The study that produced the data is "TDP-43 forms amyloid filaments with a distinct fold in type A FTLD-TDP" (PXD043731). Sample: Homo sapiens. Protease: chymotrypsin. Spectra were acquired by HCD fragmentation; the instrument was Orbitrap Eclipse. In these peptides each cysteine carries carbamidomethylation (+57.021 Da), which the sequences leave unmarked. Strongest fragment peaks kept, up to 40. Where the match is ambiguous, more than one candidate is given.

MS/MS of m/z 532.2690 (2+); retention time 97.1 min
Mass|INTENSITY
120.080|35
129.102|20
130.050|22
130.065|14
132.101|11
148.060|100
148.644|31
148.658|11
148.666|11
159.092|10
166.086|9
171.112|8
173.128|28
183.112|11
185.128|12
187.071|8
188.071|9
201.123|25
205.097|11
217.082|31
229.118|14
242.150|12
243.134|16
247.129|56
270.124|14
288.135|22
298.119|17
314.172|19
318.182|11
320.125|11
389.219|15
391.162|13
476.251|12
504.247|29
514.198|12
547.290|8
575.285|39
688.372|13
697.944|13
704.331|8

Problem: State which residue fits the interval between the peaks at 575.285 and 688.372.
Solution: The gap amounts to 113.087; the matching residue is leucine or isoleucine (L/I) at residue mass 113.084.

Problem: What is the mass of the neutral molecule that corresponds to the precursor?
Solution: By the relation M = (m/z − 1.00728) × 2, M is 1062.523 Da.

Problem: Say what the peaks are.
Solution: 148.060 [y1]; 247.129 [y2]; 187.071 [b2]; 391.162 [b4]; 504.247 [b5]; 575.285 [b6]; 688.372 [b7]; 130.050 [y1-H2O]; 229.118 [y2-H2O]; 476.251 [a5]; 547.290 [a6]; 171.112 [int GL]; 185.128 [int LA]; 205.097 [int FG]; 242.150 [int GLA]; 243.134 [int IE]; 314.172 [int AIE]; 318.182 [int FGL]; 320.125 [int DFG]; 389.219 [int FGLA]; 120.080 [F immonium]

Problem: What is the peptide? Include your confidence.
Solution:
1. ADFGLAIEVE: very strong, 99%